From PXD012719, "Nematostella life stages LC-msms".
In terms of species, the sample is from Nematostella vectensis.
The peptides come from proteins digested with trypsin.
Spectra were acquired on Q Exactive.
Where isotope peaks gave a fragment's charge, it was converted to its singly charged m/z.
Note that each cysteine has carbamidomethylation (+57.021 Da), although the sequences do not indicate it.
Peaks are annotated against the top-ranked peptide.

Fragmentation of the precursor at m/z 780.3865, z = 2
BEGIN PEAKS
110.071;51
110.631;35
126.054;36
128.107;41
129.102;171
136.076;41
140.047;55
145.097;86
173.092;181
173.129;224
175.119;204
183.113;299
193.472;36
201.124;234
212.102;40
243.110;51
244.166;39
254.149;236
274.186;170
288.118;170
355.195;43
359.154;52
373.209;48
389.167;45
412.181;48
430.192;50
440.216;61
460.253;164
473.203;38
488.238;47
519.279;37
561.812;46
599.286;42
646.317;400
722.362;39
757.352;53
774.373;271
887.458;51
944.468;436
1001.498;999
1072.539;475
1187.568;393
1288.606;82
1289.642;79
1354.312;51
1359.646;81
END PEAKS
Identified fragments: int(TA-CO) = 145.10, int(TA) = 173.09, a2 = 173.13, y1 = 175.12, b2-H2O = 183.11, b2 = 201.12, a3 = 244.17, b3-H2O = 254.15, y2 = 274.19, int(ATD) = 288.12, b4-H2O = 355.20, int(ATDA) = 359.15, b4 = 373.21, int(TATD) = 389.17, y4 = 460.25, b5 = 488.24, y6 = 646.32, y7-NH3 = 757.35, y7 = 774.37, y8 = 887.46, y9 = 944.47, y10 = 1001.50, y11 = 1072.54, y12 = 1187.57, y13 = 1288.61, y14 = 1359.65
Potential peptides:
1) VTATDAGGLQGEGEVR (near certain)
Modifications: none
Calculated mass: 1558.7587 Da